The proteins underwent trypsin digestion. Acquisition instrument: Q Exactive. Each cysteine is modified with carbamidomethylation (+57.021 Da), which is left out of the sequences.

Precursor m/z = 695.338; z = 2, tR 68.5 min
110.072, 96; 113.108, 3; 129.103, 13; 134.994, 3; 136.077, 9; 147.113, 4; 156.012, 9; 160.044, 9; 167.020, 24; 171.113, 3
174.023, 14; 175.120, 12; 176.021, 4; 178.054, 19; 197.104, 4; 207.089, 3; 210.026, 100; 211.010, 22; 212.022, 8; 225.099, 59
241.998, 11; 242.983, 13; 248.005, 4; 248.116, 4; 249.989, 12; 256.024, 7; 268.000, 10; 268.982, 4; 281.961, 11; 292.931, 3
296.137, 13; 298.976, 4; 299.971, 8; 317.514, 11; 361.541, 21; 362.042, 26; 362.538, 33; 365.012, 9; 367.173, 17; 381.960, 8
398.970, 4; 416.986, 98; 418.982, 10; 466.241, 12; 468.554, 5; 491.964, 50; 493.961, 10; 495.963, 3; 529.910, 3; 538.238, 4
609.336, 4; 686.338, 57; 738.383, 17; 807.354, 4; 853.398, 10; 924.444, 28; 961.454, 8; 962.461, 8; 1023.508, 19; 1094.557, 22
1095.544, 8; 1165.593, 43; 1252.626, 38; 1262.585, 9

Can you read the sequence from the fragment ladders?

With m/z 695.338 and charge 2+, the precursor has a neutral mass of 1388.661 Da.

y ions in order from the C-terminus, measured from water plus a proton (19.018):
y1 175.120: +156.102 = R
y(n) 609.336: +434.216 = a gap (residues unknown)
y(n) 738.383: +129.047 = E
y(n) 853.398: +115.015 = D
y(n) 924.444: +71.046 = A
y(n) 1023.508: +99.064 = V
y(n) 1094.557: +71.049 = A
y(n) 1165.593: +71.036 = A
y(n) 1252.626: +87.033 = S
Intact peptide (MH+) less the final y ion: 137.04 = H

Series: b; read from: N-terminus; start: a proton (1.007):
b2 225.099: +224.092 = a mass that would fit H + S
b3 296.137: +71.038 = A
b4 367.173: +71.036 = A
b5 466.241: +99.068 = V

Putting the steps together: HSAAVADE[434.216 Da]R. This is not a full sequence.

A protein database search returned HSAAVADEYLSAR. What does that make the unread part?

434.216 = YLSA (calculated 434.217)
The peptide's calculated mass is 1388.668 Da.

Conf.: good, 90%
Peak annotations: {"imm(H)": 110.072, "imm(Y)": 136.077, "internal AV": 171.113, "y1": 175.120, "a2": 197.104, "b2-H2O": 207.089, "b2": 225.099, "b3": 296.137, "b4": 367.173, "b5": 466.241, "y5": 609.336, "p-H2O++": 686.338, "y6": 738.383, "y7": 853.398, "y8": 924.444, "y9": 1023.508, "y10": 1094.557, "y11": 1165.593, "y12": 1252.626}